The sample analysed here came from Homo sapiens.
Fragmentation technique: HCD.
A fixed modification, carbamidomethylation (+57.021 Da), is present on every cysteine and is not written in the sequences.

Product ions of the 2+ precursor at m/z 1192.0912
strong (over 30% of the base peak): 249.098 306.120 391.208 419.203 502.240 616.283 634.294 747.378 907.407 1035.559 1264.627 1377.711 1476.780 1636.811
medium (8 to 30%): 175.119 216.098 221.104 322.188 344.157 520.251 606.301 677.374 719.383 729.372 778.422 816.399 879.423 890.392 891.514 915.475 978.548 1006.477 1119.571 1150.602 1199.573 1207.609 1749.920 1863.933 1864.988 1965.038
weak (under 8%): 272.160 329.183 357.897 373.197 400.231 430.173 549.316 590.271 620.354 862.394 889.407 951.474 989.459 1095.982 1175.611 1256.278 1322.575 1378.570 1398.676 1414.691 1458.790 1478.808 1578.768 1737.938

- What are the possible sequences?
  1. (pyro)-QHGITNLCVIGGDGSLTGANIFR, 99%

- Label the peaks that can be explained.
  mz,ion
175.119,y1+
216.098,int. TN
221.104,a2+
249.098,b2+
272.160,int. GIT
306.120,b3+
322.188,y2+
329.183,int. ITN
344.157,int. TGAN
391.208,a4+
419.203,b4+
502.240,b5-H2O+
520.251,b5+
549.316,y4+
606.301,a6+
616.283,b6-H2O+
620.354,y5+
634.294,b6+
677.374,y6+
719.383,a7+
729.372,b7-H2O+
747.378,b7+
778.422,y7+
889.407,b8-H2O+
891.514,y8+
907.407,b8+
989.459,b9-NH3+
1006.477,b9+
1035.559,y10+
1119.571,b10+
1207.609,y12+
1264.627,y13+
1377.711,y14+
1476.780,y15+
1636.811,y16+
1863.933,y18+

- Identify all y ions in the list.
  y1, y2, y4, y5, y6, y7, y8, y10, y12, y13, y14, y15, y16 and y18.

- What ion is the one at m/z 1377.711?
  m/z: 1377.711 | Ion: y14+ | Description: the last 14 residues (IGGDGSLTGANIFR), charge 1+

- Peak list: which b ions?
  b2, b3, b4, b5, b6, b7, b8, b9 and b10.

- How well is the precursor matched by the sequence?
  By calculation the m/z is 1192.0948, which means an error of -3.0 ppm.